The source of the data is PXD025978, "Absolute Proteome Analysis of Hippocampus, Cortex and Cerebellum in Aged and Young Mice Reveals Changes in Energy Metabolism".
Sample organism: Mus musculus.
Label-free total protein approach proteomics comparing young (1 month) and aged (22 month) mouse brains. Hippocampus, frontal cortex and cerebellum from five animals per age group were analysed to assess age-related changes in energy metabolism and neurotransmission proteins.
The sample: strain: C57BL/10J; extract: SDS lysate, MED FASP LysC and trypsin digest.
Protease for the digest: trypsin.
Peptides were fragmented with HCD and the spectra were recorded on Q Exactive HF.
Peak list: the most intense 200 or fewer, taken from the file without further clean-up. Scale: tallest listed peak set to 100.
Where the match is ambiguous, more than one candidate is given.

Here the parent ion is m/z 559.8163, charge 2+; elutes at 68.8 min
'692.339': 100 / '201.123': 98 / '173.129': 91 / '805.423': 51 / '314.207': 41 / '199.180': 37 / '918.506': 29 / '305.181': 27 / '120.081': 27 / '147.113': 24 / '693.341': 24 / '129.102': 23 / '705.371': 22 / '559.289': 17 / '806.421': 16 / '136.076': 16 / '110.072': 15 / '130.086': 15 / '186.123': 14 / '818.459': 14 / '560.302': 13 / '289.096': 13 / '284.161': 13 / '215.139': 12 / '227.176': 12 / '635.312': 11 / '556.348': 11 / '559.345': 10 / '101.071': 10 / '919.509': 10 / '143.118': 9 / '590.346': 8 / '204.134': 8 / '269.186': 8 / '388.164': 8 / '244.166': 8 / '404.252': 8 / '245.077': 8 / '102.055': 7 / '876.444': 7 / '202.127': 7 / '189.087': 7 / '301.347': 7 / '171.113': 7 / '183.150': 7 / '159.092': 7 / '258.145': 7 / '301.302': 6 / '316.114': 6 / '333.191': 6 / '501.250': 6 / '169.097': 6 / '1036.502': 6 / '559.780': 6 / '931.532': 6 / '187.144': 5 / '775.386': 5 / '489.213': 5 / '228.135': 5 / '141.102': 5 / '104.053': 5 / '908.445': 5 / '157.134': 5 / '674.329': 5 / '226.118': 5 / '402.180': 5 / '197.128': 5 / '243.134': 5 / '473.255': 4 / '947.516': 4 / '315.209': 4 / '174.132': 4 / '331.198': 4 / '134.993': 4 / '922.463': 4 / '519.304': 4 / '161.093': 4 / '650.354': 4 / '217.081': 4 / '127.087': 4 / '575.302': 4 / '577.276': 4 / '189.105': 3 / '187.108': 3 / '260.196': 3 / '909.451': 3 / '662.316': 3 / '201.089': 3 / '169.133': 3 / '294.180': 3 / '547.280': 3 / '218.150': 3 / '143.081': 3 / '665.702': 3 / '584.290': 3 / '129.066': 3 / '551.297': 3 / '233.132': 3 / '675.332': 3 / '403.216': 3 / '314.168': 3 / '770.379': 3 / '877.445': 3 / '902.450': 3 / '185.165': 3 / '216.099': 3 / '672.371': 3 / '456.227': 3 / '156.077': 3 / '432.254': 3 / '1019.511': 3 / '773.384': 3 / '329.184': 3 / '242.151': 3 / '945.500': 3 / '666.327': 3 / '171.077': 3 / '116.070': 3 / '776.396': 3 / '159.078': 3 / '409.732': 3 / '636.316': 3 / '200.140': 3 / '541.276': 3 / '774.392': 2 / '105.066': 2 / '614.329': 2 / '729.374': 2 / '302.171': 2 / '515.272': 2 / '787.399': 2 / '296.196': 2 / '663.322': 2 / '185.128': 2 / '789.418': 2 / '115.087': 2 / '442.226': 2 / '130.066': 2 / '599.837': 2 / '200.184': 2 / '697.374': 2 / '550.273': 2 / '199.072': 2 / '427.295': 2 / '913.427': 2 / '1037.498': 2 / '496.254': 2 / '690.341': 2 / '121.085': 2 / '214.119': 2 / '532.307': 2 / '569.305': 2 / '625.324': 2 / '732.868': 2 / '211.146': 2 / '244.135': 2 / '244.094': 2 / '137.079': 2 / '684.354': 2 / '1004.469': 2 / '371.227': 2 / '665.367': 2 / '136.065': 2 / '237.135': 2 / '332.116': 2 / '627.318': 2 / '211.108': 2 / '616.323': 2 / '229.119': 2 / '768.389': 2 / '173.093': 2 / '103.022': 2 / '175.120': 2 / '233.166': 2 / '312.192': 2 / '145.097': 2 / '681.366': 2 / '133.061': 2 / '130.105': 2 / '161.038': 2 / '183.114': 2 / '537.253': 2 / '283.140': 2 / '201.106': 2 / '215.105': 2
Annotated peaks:
147.11 → y1
204.13 → y2
305.18 → y3
404.25 → y4
532.31 → y5
635.31 → y6
692.34 → y7
805.42 → y8
403.22 → y8^2
918.51 → y9
201.12 → b2
314.21 → b3
427.30 → b4
129.10 → y1-H2O
130.09 → y1-NH3
186.12 → y2-H2O
187.11 → y2-NH3
258.15 → y5-NH3^2
674.33 → y7-H2O
183.11 → b2-H2O
296.20 → b3-H2O
569.31 → b6-H2O
697.37 → b7-H2O
173.13 → a2
551.30 → precursor-NH3^2
143.12 → int IG-CO
159.08 → int TG
161.04 → int GC
171.11 → int IG
199.18 → int LL-CO
200.14 → int QV-CO
227.18 → int LL
228.14 → int QV
289.10 → int GCQ
329.18 → int QVT
388.16 → int GCQV
402.18 → int IGCQ
101.07 → Q immonium
130.11 → y1-H2O+i
174.13 → a2+i
200.18 → int LL-CO+i
202.13 → b2+i
315.21 → b3+i
636.32 → y6+i
675.33 → y7-H2O+i
693.34 → y7+i
806.42 → y8+i
919.51 → y9+i
Best match: SLLIGCQVTGK, 0.99
Mods: none; Molecular formula: C48H87N13O15S; Calculated mass: 1117.6165 Da; Mass error: +1.4 ppm; Intensity explained: 56%; Cleavages seen: 9 of 10; From protein: ATP-sensitive inward rectifier potassium channel 10 (Kcnj10, Q9JM63); Protein positions: 206-216; Residues the ladder does not order: S1-L2